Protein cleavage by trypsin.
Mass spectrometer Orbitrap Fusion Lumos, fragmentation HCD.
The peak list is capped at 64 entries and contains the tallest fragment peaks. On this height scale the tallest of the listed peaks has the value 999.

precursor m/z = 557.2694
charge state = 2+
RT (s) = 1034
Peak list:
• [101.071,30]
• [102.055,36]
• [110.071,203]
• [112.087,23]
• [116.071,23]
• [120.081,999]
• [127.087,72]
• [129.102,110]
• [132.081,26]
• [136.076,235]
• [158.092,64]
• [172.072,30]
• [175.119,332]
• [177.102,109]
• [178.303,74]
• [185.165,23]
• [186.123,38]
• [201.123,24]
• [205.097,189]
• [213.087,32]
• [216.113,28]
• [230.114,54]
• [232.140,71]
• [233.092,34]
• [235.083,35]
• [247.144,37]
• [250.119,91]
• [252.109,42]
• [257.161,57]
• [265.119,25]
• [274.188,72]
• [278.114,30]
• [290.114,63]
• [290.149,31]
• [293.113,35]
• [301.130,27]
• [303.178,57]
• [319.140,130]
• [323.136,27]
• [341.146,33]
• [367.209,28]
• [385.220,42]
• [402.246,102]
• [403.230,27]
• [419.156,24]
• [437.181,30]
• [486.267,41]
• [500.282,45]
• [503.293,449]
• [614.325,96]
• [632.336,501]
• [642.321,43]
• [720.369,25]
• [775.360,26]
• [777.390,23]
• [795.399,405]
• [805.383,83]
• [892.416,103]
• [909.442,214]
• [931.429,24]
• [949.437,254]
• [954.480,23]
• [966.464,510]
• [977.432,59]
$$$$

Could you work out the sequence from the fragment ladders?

For the precursor at m/z 557.2694 in charge state 2+, the neutral mass is 1112.524 Da.

y ions: C-terminus first, starting mass water plus a proton (19.018):
y1 175.119: +156.101 = R
y2 274.188: +99.069 = V
y3 402.246: +128.058 = Q
y4 503.293: +101.047 = T
y5 632.336: +129.043 = E
y6 795.399: +163.063 = Y
y7 909.442: +114.043 = N
y8 966.464: +57.022 = G
Last y ion to MH+: 147.07 = F

From a start of one proton (1.007), the b ions read from the N-terminal end:
b2 205.097: +204.090 = perhaps F + G (order unknown)
b3 319.140: +114.043 = N

We match the spectrum to FGNYETQVR, calculated mass 1112.525 Da.

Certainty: 0.99
Ions assigned:
101.071 → Imm-Q
102.055 → Imm-E
112.087 → Imm-R-NH3
120.081 → Imm-F
136.076 → Imm-Y
158.092 → y1-NH3
172.072 → GN internal
175.119 → y1
177.102 → a2
205.097 → b2
230.114 → TQ internal
250.119 → NY-CO internal
257.161 → y2-NH3
265.119 → YE-CO internal
274.188 → y2
278.114 → NY internal
293.113 → YE internal
301.130 → b3-H2O
319.140 → b3
385.220 → y3-NH3
402.246 → y3
486.267 → y4-NH3
503.293 → y4
614.325 → y5-H2O
632.336 → y5
777.390 → y6-H2O
795.399 → y6
892.416 → y7-NH3
909.442 → y7
949.437 → y8-NH3
966.464 → y8